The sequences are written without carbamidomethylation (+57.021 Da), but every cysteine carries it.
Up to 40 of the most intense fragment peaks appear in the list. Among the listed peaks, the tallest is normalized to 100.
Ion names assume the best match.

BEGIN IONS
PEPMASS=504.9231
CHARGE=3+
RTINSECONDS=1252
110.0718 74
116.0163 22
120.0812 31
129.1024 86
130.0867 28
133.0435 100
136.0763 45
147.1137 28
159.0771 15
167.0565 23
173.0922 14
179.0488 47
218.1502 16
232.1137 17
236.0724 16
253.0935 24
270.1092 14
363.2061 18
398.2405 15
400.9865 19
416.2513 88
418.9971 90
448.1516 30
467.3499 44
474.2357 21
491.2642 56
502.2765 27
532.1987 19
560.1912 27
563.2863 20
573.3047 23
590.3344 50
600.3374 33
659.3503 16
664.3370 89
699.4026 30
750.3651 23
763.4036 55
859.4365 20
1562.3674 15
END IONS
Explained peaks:
mz,ion
147.1137,y1+ +K
218.1502,y2+ +A
416.2513,y4+ +PT
563.2863,y5+ +M(+15.99)
664.3370,y6+ +T
763.4036,y7+ +V
363.2061,b3+ +KYA
491.2642,b4+ +Q
590.3344,b5+ +V
750.3651,b6+ +C
129.1024,y1-H2O+
130.0867,y1-NH3+
398.2405,y4-H2O+
600.3374,y6-CH4SO+
699.4026,y7-CH4SO+
859.4365,y8-CH4SO+
474.2357,b4-NH3+
573.3047,b5-NH3+
173.0922,int(TA)
133.0435,Imm-C(cam)
136.0763,Imm-Y
Peptide candidates:
#1 KYAQVCVTM(+15.99)PTAK | 99%
PTMs: oxidation on M9
Chemical formula: C65H109N17O20S2
Precursor error: -0.1 ppm
Stretches of unproven order: K1-A3, P10-T11

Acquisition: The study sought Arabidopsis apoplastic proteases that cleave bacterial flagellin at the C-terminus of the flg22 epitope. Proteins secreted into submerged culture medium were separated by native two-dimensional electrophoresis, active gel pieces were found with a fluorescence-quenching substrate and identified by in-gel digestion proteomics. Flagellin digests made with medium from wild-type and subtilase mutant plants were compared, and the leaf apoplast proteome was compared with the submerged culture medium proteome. Recorded for this sample: organism: Arabidopsis thaliana; strain: Columbia; material: submerged culture medium; genotype: wild type; medium: B5 liquid medium with 1% sucrose; extract: Lys-C/trypsin digest. The proteins underwent trypsin digestion. Data were collected with HCD fragmentation on Q Exactive.